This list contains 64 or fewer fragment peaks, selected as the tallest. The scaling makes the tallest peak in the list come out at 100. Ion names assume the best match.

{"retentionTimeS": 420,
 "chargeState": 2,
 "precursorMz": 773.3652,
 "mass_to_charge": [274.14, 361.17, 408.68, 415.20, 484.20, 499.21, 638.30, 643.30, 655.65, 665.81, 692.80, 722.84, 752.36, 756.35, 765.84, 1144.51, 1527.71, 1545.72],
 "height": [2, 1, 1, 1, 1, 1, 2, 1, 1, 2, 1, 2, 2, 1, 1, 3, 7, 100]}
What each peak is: {"b8++": 408.68, "y13-NH3++": 665.81, "y14++": 722.84, "b11": 1144.51, "parent": 1545.72}
Rank 1: TPEGMKDGEAQPSAK
Confidence: 60%
Alternatives: none in contention

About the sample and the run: The analysed material came from Akkermansia muciniphila ATCC BAA-835. Sample details: strain: ATCC BAA-835; treatment: monoculture; medium: BHI base medium; material: cell pellet; time: 24 h. Digestion of the proteins employed trypsin. These spectra were measured on timsTOF Pro.